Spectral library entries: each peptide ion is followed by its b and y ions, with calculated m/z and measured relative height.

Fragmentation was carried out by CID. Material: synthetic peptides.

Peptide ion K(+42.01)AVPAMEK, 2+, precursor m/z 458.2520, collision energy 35
147.113 (30) (y1), 242.150 (340) (b2), 276.155 (40) (y2), 341.218 (690) (b3), 407.196 (30) (y3), 438.271 (20) (b4), 478.233 (20) (y4), 509.308 (20) (b5), 575.286 (1000) (y5), 640.349 (60) (b6)
674.354 (720) (y6), 745.391 (100) (y7), 769.391 (80) (b7)

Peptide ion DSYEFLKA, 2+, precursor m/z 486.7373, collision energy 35
203.066 (250) (b2), 218.150 (450) (y2), 239.655 (40) (y4++), 331.234 (140) (y3), 366.130 (80) (b3), 385.708 (270) (y6++), 429.224 (40) (y7++), 442.213 (1000) (b7++), 478.302 (620) (y4), 495.172 (110) (b4)
607.345 (490) (y5), 642.241 (150) (b5), 755.325 (930) (b6), 770.408 (660) (y6), 883.420 (260) (b7)

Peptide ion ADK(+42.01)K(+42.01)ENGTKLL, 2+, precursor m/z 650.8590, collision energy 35
245.186 (140) (y2), 357.177 (60) (b3), 373.281 (110) (y3), 387.721 (20) (y7++), 464.722 (10) (b8++), 474.329 (30) (y4), 527.282 (130) (b4), 528.770 (290) (b9++), 531.350 (90) (y5), 557.827 (170) (y9++)
585.312 (1000) (b10++), 615.340 (50) (y10++), 645.393 (20) (y6), 656.325 (40) (b5), 770.368 (80) (b6), 774.436 (80) (y7), 827.389 (40) (b7), 928.437 (180) (b8), 944.541 (80) (y8), 1056.532 (340) (b9)
1114.647 (30) (y9), 1169.616 (20) (b10)

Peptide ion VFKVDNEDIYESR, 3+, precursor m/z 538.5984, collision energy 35
175.119 (30) (y1), 247.144 (50) (b2), 262.151 (140) (y2), 277.632 (140) (y4++), 295.171 (20) (b5++), 334.174 (90) (y5++), 352.192 (20) (b6++), 375.239 (60) (b3), 391.194 (350) (y3), 391.688 (90) (y6++)
416.714 (100) (b7++), 456.209 (110) (y7++), 474.307 (440) (b4), 513.230 (170) (y8++), 530.769 (740) (b9++), 554.257 (1000) (y4), 570.744 (40) (y9++), 589.334 (80) (b5), 612.301 (90) (b10++), 620.278 (40) (y10++)
667.341 (170) (y5), 676.822 (80) (b11++), 684.326 (220) (y11++), 703.377 (50) (b6), 720.338 (210) (b12++), 757.860 (80) (y12++), 782.368 (110) (y6), 832.420 (80) (b7), 911.411 (20) (y7), 947.447 (200) (b8)
1060.531 (70) (b9)

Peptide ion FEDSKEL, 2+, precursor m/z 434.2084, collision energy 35
132.102 (20) (y1), 277.118 (510) (b2), 360.674 (20) (y6++), 368.661 (90) (b6++), 389.239 (30) (y3), 392.145 (70) (b3), 476.271 (90) (y4), 479.177 (20) (b4), 591.298 (1000) (y5), 607.272 (40) (b5)
720.341 (100) (y6), 736.315 (120) (b6)

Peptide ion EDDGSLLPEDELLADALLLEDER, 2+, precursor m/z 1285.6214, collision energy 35
419.188 (20) (y3), 548.231 (90) (y4), 617.241 (30) (b6), 661.315 (140) (y5), 730.325 (110) (b7), 774.399 (140) (y6), 887.483 (100) (y7), 920.962 (30) (y16++), 956.421 (10) (b9), 958.520 (140) (y8)
977.504 (40) (y17++), 1071.448 (30) (b10), 1073.547 (260) (y9), 1106.073 (20) (y20++), 1144.584 (280) (y10), 1163.587 (20) (y21++), 1200.490 (40) (b11), 1221.100 (20) (y22++), 1257.668 (170) (y11), 1313.574 (20) (b12)
1370.753 (80) (y12), 1426.658 (60) (b13), 1497.696 (50) (b14), 1499.795 (70) (y13), 1612.722 (50) (b15), 1614.822 (70) (y14), 1683.760 (20) (b16), 1796.844 (50) (b17), 1840.917 (1000) (y16), 1909.928 (60) (b18)
1954.002 (90) (y17)

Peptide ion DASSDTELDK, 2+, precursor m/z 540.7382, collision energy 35
187.071 (225) (b2), 262.140 (75) (y2), 274.103 (125) (b3), 361.135 (25) (b4), 375.224 (50) (y3), 404.190 (25) (y7++), 447.706 (325) (y8++), 476.162 (125) (b5), 483.225 (100) (y9++), 504.266 (125) (y4)
577.210 (25) (b6), 605.314 (150) (y5), 706.253 (50) (b7), 720.341 (225) (y6), 807.373 (475) (y7), 819.337 (100) (b8), 894.405 (1000) (y8), 934.364 (100) (b9)

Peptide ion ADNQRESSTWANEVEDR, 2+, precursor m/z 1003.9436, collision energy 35
290.146 (10) (y2), 518.257 (40) (y4), 585.274 (10) (b5), 647.299 (10) (y5), 714.317 (20) (b6), 761.342 (30) (y6), 789.861 (10) (y13++), 832.380 (30) (y7), 888.381 (10) (b8), 910.912 (1000) (y15++)
968.425 (30) (y16++), 989.428 (20) (b9), 1018.459 (30) (y8), 1119.506 (20) (y9), 1175.508 (20) (b10), 1206.539 (20) (y10), 1246.545 (20) (b11), 1293.571 (40) (y11), 1360.588 (10) (b12), 1422.613 (30) (y12)
1489.630 (40) (b13), 1588.699 (10) (b14), 1717.741 (50) (b15), 1832.768 (110) (b16)

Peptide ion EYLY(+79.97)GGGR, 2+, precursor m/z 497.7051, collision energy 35
175.119 (20) (y1), 232.140 (30) (y2), 289.162 (50) (y3), 293.113 (30) (b2), 346.183 (490) (y4), 351.652 (1000) (y6++), 406.197 (20) (b3), 433.184 (10) (y7++), 589.213 (420) (y5), 649.227 (10) (b4)
702.297 (110) (y6)

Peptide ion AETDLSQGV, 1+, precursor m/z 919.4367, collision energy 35
302.135 (20) (b3), 303.166 (40) (y3), 390.198 (190) (y4), 417.162 (60) (b4), 503.282 (110) (y5), 530.246 (490) (b5), 617.278 (440) (b6), 618.309 (70) (y6), 719.357 (270) (y7), 745.336 (1000) (b7)
802.358 (560) (b8), 848.400 (10) (y8)

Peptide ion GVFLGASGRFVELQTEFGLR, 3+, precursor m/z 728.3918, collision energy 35
288.203 (56) (y2), 304.166 (222) (b3), 345.224 (167) (y3), 417.250 (167) (b4), 423.235 (56) (b9++), 425.725 (111) (y7++), 474.271 (167) (b5), 482.267 (111) (y8++), 492.293 (500) (y4), 496.769 (111) (b10++)
545.308 (167) (b6), 546.303 (445) (b11++), 596.322 (222) (y10++), 610.825 (889) (b12++), 621.336 (667) (y5), 632.340 (611) (b7), 667.367 (778) (b13++), 669.856 (278) (y11++), 689.362 (389) (b8), 722.383 (667) (y6)
747.907 (56) (y12++), 776.418 (333) (y13++), 781.920 (667) (b15++), 819.934 (222) (y14++), 845.463 (167) (b9), 846.441 (556) (b16++), 850.442 (556) (y7), 855.452 (278) (y15++), 883.963 (1000) (y16++), 919.975 (556) (b17++)
940.505 (278) (y17++), 948.486 (445) (b18++), 963.526 (389) (y8), 992.531 (222) (b10), 1005.028 (889) (b19++), 1014.039 (167) (y18++), 1063.573 (56) (y19++), 1091.600 (278) (b11), 1092.568 (333) (y9), 1220.642 (278) (b12)

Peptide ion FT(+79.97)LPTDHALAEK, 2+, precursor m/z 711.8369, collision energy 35
276.155 (40) (y2), 329.090 (40) (b2), 347.193 (70) (y3), 442.174 (30) (b3), 442.727 (10) (y8++), 446.684 (10) (b7++), 460.277 (30) (y4), 482.202 (10) (b8++), 491.254 (150) (y9++), 531.314 (40) (y5)
539.227 (60) (b4), 547.796 (1000) (y10++), 638.784 (30) (b11++), 668.373 (280) (y6), 755.301 (20) (b6), 783.400 (40) (y7), 884.447 (50) (y8), 892.360 (20) (b7), 963.397 (60) (b8), 981.500 (760) (y9)
1076.481 (30) (b9), 1094.584 (90) (y10), 1147.518 (20) (b10), 1275.598 (10) (y11), 1276.561 (40) (b11)

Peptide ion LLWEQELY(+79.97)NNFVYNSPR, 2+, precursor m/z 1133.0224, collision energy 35
359.204 (110) (y3), 413.255 (10) (b3), 473.247 (170) (y4), 542.297 (40) (b4), 636.310 (1000) (y5), 670.356 (60) (b5), 735.378 (470) (y6), 799.398 (110) (b6), 862.377 (50) (y13++), 882.447 (240) (y7)
912.483 (160) (b7), 926.899 (20) (y14++), 996.490 (220) (y8), 1019.938 (290) (y15++), 1076.480 (30) (y16++), 1110.533 (420) (y9), 1155.512 (130) (b8), 1269.555 (150) (b9), 1353.562 (420) (y10), 1383.598 (110) (b10)
1466.646 (240) (y11), 1530.667 (230) (b11), 1595.689 (90) (y12), 1629.735 (480) (b12), 1723.748 (10) (y13), 1792.798 (130) (b13), 1852.790 (30) (y14), 1906.841 (110) (b14), 1993.873 (70) (b15)

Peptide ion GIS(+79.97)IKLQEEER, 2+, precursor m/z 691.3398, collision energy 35
304.162 (510) (y2), 338.111 (80) (b3), 433.204 (240) (y3), 451.195 (10) (b4), 466.246 (140) (y7++), 522.788 (1000) (y8++), 539.763 (30) (b9++), 562.247 (200) (y4), 579.290 (30) (b5), 604.284 (30) (b10++)
606.287 (540) (y9++), 662.829 (50) (y10++), 803.389 (700) (y6), 820.433 (70) (b7), 931.484 (650) (y7), 949.475 (90) (b8), 1044.568 (330) (y8), 1078.518 (140) (b9), 1207.561 (50) (b10), 1211.567 (10) (y9)